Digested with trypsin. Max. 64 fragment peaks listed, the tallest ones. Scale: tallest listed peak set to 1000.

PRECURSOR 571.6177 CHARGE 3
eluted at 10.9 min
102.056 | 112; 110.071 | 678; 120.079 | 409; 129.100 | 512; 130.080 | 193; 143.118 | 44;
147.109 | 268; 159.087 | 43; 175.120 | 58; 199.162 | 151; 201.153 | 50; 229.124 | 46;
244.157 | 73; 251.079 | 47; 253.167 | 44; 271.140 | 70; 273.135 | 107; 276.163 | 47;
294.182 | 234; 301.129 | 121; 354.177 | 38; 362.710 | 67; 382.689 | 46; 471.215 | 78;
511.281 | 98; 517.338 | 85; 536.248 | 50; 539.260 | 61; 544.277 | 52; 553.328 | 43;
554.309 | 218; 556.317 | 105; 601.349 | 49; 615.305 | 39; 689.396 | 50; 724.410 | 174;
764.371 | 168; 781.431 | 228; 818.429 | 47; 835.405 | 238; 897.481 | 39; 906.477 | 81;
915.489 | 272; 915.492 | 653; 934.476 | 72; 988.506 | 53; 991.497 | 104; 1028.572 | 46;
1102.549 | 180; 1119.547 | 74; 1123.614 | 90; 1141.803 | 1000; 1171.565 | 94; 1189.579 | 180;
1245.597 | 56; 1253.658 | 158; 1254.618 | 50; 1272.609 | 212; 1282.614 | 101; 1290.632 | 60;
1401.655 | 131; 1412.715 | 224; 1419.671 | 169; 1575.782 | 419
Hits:
#1 HYVRPTFSNSTEFK | 0.99
Formula: C78H113N21O23
Backbone bonds with an ion: 7 of 13
Neutral mass: 1711.831 Da
Fragment annotation: [(294.182, "y2+ +FK"), (1412.715, "y12+"), (1575.782, "y13+ +Y"), (301.129, "b2+ +HY"), (988.506, "b8+"), (1102.549, "b9+ +N"), (1189.579, "b10+ +S"), (1290.632, "b11+ +T"), (1419.671, "b12+ +E"), (354.177, "y6-H2O++"), (1171.565, "b10-H2O+"), (1272.609, "b11-H2O+"), (1401.655, "b12-H2O+"), (273.135, "a2+"), (102.056, "immonium E"), (110.071, "immonium H"), (120.079, "immonium F")]